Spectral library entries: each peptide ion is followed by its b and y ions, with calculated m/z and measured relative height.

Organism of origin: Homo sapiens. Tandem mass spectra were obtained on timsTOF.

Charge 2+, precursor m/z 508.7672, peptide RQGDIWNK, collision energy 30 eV
    Mz 342.188 Int 39 [b3]
    Mz 457.215 Int 41 [b4]
    Mz 560.319 Int 42 [y4]
    Mz 570.299 Int 100 [b5]
    Mz 756.379 Int 71 [b6]
    Mz 870.422 Int 44 [b7]

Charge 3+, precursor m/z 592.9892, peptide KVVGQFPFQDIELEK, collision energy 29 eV
    Mz 276.155 Int 72 [y2]
    Mz 512.319 Int 100 [b5]
    Mz 631.366 Int 18 [y5]
    Mz 659.388 Int 72 [b6]
    Mz 746.393 Int 62 [y6]
    Mz 756.440 Int 72 [b7]
    Mz 874.452 Int 39 [y7]
    Mz 1021.520 Int 61 [y8]
    Mz 1118.573 Int 38 [y9]

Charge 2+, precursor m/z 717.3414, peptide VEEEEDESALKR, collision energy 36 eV
    Mz 229.118 Int 100 [b2]
    Mz 358.161 Int 47 [b3]
    Mz 574.367 Int 56 [y5]
    Mz 703.410 Int 50 [y6]
    Mz 731.273 Int 20 [b6]
    Mz 818.437 Int 10 [y7]
    Mz 947.479 Int 40 [y8]
    Mz 1076.522 Int 43 [y9]
    Mz 1334.607 Int 81 [y11]

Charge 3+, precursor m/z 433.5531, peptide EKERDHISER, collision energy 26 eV
    Mz 258.145 Int 56 [b2]
    Mz 391.194 Int 99 [y3]
    Mz 456.736 Int 73 [y7^2+]
    Mz 498.249 Int 73 [b8^2+]
    Mz 504.278 Int 100 [y4]
    Mz 521.257 Int 51 [y8^2+]
    Mz 543.289 Int 49 [b4]
    Mz 562.770 Int 44 [b9^2+]
    Mz 585.305 Int 62 [y9^2+]
    Mz 641.337 Int 42 [y5]
    Mz 795.374 Int 69 [b6]

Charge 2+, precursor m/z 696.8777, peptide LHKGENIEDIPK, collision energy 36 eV
    Mz 251.150 Int 26 [b2]
    Mz 379.245 Int 93 [b3]
    Mz 472.277 Int 55 [y4]
    Mz 565.309 Int 100 [b5]
    Mz 601.319 Int 82 [y5]
    Mz 679.352 Int 64 [b6]
    Mz 792.436 Int 29 [b7]
    Mz 828.446 Int 25 [y7]
    Mz 1014.510 Int 34 [y9]
    Mz 1036.506 Int 82 [b9]
    Mz 1142.605 Int 27 [y10]
    Mz 1149.590 Int 14 [b10]

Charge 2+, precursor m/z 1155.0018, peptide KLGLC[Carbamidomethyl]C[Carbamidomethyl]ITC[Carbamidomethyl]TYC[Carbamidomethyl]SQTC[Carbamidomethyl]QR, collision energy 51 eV
    Mz 732.353 Int 70 [b6]
    Mz 779.346 Int 100 [y6]
    Mz 845.437 Int 33 [b7]
    Mz 939.377 Int 29 [y7]
    Mz 1203.488 Int 36 [y9]

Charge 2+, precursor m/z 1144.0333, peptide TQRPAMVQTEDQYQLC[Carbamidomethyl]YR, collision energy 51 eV
    Mz 386.215 Int 100 [b3]
    Mz 498.213 Int 78 [y3]
    Mz 554.305 Int 81 [b5]
    Mz 685.345 Int 45 [b6]
    Mz 1030.478 Int 25 [y7]
    Mz 1145.504 Int 100 [y8]
    Mz 1257.589 Int 94 [b11]

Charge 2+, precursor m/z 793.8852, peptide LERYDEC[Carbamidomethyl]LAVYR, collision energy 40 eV
    Mz 338.182 Int 90 [y2]
    Mz 399.235 Int 100 [b3]
    Mz 508.288 Int 73 [y4]
    Mz 677.325 Int 42 [b5]
    Mz 781.403 Int 8 [y6]
    Mz 806.368 Int 22 [b6]
    Mz 910.445 Int 27 [y7]
    Mz 1025.472 Int 70 [y8]
    Mz 1079.483 Int 34 [b8]
    Mz 1249.588 Int 16 [b10]

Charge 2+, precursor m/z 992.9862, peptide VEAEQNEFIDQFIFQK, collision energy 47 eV
    Mz 275.171 Int 69 [y2]
    Mz 535.324 Int 100 [y4]
    Mz 557.257 Int 57 [b5]
    Mz 671.299 Int 55 [b6]
    Mz 682.392 Int 37 [y5]
    Mz 800.342 Int 79 [b7]
    Mz 810.451 Int 56 [y6]
    Mz 925.478 Int 80 [y7]
    Mz 947.411 Int 31 [b8]
    Mz 1038.562 Int 21 [y8]
    Mz 1060.495 Int 28 [b9]
    Mz 1314.673 Int 44 [y10]
    Mz 1450.649 Int 50 [b12]

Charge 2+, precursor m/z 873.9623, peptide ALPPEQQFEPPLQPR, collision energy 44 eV
    Mz 272.172 Int 85 [y2]
    Mz 707.420 Int 42 [y6]
    Mz 764.394 Int 100 [b7]
    Mz 983.531 Int 40 [y8]
    Mz 1465.743 Int 46 [y12]

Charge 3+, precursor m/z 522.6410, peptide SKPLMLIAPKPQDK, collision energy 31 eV
    Mz 356.703 Int 28 [y6^2+]
    Mz 390.198 Int 12 [y3]
    Mz 392.243 Int 4 [b7^2+]
    Mz 448.764 Int 39 [y8^2+]
    Mz 487.251 Int 100 [y4]
    Mz 570.826 Int 58 [y10^2+]
    Mz 615.346 Int 30 [y5]
    Mz 627.368 Int 14 [y11^2+]
    Mz 652.892 Int 30 [b12^2+]
    Mz 670.396 Int 24 [b6]
    Mz 675.894 Int 32 [y12^2+]
    Mz 712.399 Int 72 [y6]
    Mz 783.436 Int 61 [y7]
    Mz 783.480 Int 13 [b7]
    Mz 896.520 Int 22 [y8]
    Mz 1009.604 Int 3 [y9]
    Mz 1140.645 Int 17 [y10]

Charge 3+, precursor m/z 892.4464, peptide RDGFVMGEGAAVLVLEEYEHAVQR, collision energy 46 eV
    Mz 305.675 Int 17 [y5^2+]
    Mz 446.703 Int 62 [b8^2+]
    Mz 451.728 Int 44 [y7^2+]
    Mz 473.283 Int 27 [y4]
    Mz 475.213 Int 28 [b9^2+]
    Mz 510.732 Int 53 [b10^2+]
    Mz 546.251 Int 37 [b11^2+]
    Mz 575.294 Int 54 [b5]
    Mz 595.785 Int 73 [b12^2+]
    Mz 610.342 Int 43 [y5]
    Mz 637.312 Int 73 [y10^2+]
    Mz 652.327 Int 47 [b13^2+]
    Mz 706.334 Int 71 [b6]
    Mz 739.385 Int 23 [y6]
    Mz 743.388 Int 32 [y12^2+]
    Mz 892.471 Int 100 [y16^2+]
    Mz 902.448 Int 34 [y7]
    Mz 949.420 Int 26 [b9]
    Mz 1020.457 Int 31 [b10]
    Mz 1091.494 Int 51 [b11]
    Mz 1137.547 Int 34 [b21^2+]
    Mz 1160.533 Int 41 [y9]
    Mz 1190.562 Int 46 [b12]
    Mz 1273.617 Int 42 [y10]
    Mz 1303.646 Int 50 [b13]
    Mz 1372.686 Int 47 [y11]

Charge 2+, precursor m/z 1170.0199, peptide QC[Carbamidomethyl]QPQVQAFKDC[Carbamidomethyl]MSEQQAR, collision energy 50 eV
    Mz 718.348 Int 100 [y6]
    Mz 849.388 Int 92 [y7]
    Mz 869.393 Int 51 [b7]
    Mz 1009.419 Int 15 [y8]
    Mz 1124.446 Int 64 [y9]
    Mz 1252.541 Int 97 [y10]
    Mz 1330.621 Int 30 [b11]